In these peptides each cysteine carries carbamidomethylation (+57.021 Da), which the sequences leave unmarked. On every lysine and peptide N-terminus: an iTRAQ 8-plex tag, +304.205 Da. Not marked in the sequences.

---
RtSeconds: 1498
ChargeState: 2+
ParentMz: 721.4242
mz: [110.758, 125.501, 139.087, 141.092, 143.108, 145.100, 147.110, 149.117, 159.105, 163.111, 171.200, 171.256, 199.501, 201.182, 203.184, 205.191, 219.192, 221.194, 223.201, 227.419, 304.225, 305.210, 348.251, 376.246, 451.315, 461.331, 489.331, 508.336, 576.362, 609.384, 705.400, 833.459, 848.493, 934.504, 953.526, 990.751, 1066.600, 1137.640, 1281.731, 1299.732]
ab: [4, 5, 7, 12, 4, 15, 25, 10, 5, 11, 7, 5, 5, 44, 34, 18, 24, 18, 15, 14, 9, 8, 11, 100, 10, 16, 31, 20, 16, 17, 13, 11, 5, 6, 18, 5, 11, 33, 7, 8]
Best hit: AISEQTGK (confident, 99%)
Mods: only the fixed ones | Molecular formula: C48[13C]14H108N16[15N]2O20 | Calculated monoisotopic mass: 1440.8398 Da | Share of listed intensity explained: 45% | Protein's organism: Capra hircus | Measured neutral mass: 1440.834 Da | Order taken from the database: none
Ions assigned:
m/z 305.21: whole tag
m/z 348.25: a1
m/z 376.25: b1
m/z 451.32: y1
m/z 461.33: a2
m/z 489.33: b2
m/z 508.34: y2
m/z 576.36: b3
m/z 609.38: y3
m/z 705.40: b4
m/z 833.46: b5
m/z 934.50: b6
m/z 953.53: y6
m/z 1066.60: y7

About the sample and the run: The specimen is from Capra hircus. Conditions of this sample: strain: Anhui white goat; material: ovary; itraq mix: prepubertal and pubertal ovaries. Digest: trypsin. The mass spectrometer used for acquisition was Q Exactive HF.